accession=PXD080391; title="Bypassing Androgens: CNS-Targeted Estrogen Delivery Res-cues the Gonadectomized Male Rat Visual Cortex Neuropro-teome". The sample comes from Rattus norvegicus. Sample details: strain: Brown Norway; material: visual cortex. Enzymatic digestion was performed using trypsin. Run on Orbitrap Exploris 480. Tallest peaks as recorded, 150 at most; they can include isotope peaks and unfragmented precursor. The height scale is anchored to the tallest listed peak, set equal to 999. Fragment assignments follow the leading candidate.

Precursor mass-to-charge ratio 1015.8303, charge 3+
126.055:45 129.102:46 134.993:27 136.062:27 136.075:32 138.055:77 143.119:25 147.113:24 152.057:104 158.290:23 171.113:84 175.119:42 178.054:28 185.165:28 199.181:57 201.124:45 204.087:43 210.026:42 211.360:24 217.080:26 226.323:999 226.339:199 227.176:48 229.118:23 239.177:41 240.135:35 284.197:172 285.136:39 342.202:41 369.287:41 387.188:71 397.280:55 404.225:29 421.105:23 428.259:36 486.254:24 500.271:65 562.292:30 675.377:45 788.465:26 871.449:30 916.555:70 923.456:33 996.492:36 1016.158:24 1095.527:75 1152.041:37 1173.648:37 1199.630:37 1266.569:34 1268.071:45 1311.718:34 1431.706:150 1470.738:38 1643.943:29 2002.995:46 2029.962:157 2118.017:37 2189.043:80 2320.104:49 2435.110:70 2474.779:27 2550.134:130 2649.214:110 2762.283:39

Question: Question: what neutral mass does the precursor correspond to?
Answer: Take the m/z, subtract 1.00728, multiply what remains by 3, and you get 3044.469 Da.

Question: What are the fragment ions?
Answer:
175.119	y1
404.225	y4
562.292	y6
675.377	y7
788.465	y8
916.555	y9
1173.648	y12
1470.738	y14
871.449	y17(2+)
2002.995	y19
2118.017	y20
2189.043	y21
2320.104	y22
2435.110	y23
2550.134	y24
2649.214	y25
2762.283	y26
171.113	b2
284.197	b3
397.280	b4
1152.041	y22-NH3(2+)
1266.569	y24-H2O(2+)
143.119	a2
369.287	a4

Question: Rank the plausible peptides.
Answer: VAILVDDMADTC(+57.02)GTIC(+57.02)HAADKLLSAGATR (prob. 0.99)

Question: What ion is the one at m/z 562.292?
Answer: m/z 562.292 represents y6, namely the last 6 residues (SAGATR), charge 1+.

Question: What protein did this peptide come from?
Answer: Ribose-phosphate pyrophosphokinase 1 (Prps1, P60892), residues 215 to 243 (not unique: other genes encoding it, 1).

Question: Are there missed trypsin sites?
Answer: No cut occurred after K21, so the count is 1.